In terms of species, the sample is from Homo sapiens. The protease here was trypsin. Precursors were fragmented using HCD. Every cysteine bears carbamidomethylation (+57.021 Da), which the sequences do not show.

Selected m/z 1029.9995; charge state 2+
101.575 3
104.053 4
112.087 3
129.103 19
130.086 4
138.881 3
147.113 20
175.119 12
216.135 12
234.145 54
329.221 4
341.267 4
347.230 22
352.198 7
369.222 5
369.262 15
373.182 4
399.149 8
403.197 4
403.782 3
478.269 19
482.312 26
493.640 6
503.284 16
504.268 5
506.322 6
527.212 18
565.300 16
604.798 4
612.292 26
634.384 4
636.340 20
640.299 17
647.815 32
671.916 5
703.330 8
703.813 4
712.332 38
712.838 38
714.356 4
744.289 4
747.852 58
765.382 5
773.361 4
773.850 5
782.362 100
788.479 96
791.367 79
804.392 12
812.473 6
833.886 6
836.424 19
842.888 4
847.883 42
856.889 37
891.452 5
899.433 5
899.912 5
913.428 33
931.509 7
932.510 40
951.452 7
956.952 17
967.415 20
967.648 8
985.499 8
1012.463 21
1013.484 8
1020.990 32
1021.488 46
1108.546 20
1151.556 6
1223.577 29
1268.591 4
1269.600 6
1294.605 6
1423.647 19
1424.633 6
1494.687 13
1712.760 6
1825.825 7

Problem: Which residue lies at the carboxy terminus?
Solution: Lysine (K).

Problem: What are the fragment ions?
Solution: 782.362 = b15-H2O++, 791.367 = b15++, 747.852 = b14++, 234.145 = y2, 1021.488 = p-NH3++, 847.883 = b16-H2O++, 712.838 = b13++ M+1, 712.332 = b13++, 856.889 = b16++, 913.428 = b17++, 1020.990 = p-H2O++, 647.815 = b12++, 1223.577 = b11, 612.292 = b11++, 347.230 = y3, 147.113 = y1, 636.340 = y6, 1108.546 = b10, 836.424 = y8, 1423.647 = b13, 478.269 = y4, 129.103 = y1-H2O, 956.952 = b18++, 565.300 = y5, 369.262 = b3, 1494.687 = b14, 216.135 = y2-H2O, 703.330 = b13-H2O++, 951.452 = y9, 1825.825 = b17, 1712.760 = b16, 1294.605 = b12, 506.322 = b4, 765.382 = y7, 634.384 = b5, 703.813 = b13-NH3++, 104.053 = imm M, 341.267 = a3, 130.086 = y1-NH3, 329.221 = y3-H2O, 112.087 = imm R-NH3

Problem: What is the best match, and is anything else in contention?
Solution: RLVHQNSASDDAEASMISK (confident)

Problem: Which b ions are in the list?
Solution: b3, b4, b5, b10, b11, b12, b13, b14, b15, b16, b17 and b18.

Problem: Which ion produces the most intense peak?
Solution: The peak at m/z 782.362 belongs to b15-H2O++, i.e. the first 15 residues (RLVHQNSASDDAEAS), charge 2+ after loss of water.